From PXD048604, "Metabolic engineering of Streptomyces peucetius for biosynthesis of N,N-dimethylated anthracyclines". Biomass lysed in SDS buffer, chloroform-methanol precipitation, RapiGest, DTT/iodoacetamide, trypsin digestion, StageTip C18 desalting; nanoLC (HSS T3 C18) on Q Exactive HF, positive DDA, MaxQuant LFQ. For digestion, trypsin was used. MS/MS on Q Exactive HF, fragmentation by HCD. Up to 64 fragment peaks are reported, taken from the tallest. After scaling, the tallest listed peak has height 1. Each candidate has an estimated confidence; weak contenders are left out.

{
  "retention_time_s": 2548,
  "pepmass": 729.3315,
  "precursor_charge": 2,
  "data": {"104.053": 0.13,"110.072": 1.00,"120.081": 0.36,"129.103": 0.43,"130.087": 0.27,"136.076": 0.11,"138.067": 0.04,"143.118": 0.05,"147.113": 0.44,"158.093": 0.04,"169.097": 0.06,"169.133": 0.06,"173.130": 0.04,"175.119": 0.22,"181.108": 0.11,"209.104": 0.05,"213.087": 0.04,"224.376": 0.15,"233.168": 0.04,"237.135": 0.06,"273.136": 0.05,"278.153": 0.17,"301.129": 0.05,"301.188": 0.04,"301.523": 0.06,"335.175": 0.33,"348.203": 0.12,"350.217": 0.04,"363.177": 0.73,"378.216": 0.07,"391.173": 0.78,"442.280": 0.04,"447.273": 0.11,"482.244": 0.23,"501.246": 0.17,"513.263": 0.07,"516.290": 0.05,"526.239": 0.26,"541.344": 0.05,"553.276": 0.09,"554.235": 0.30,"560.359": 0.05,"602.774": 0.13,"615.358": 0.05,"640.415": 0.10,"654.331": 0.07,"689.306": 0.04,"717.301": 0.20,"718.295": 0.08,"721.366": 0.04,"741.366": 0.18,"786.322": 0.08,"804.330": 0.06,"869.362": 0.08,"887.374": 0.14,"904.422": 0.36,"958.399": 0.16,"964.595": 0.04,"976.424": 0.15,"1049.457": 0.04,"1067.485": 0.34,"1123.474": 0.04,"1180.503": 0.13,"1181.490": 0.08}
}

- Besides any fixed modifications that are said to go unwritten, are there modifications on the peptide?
  Yes, the peptide carries cyclisation to pyroglutamate on the N-terminus.

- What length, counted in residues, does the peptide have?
  Number of residues: 13.

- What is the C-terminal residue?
  The residue is lysine (K).

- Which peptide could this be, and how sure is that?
  * (pyro)-QAAHYYSTAFGMK (very strong, 99%)

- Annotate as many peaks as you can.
  104.05 imm M
110.07 imm H
120.08 imm F
129.10 y1-H2O
130.09 y1-NH3
136.08 imm Y
147.11 y1
181.11 int(AH-CO)
209.10 int(AH)
273.14 int(HY-CO)
278.15 y2
301.13 int(HY)
335.18 y3
363.18 a4
391.17 b4
482.24 y4
526.24 a5
553.28 y5
554.24 b5
602.77 y10++
654.33 y6
689.31 a6
717.30 b6
741.37 y7
786.32 b7-H2O
804.33 b7
887.37 b8-H2O
904.42 y8
958.40 b9-H2O
976.42 b9
1049.46 y9-H2O
1067.49 y9
1123.47 b10
1180.50 b11

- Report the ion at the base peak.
  m/z 110.072 represents imm H, namely the immonium ion of histidine.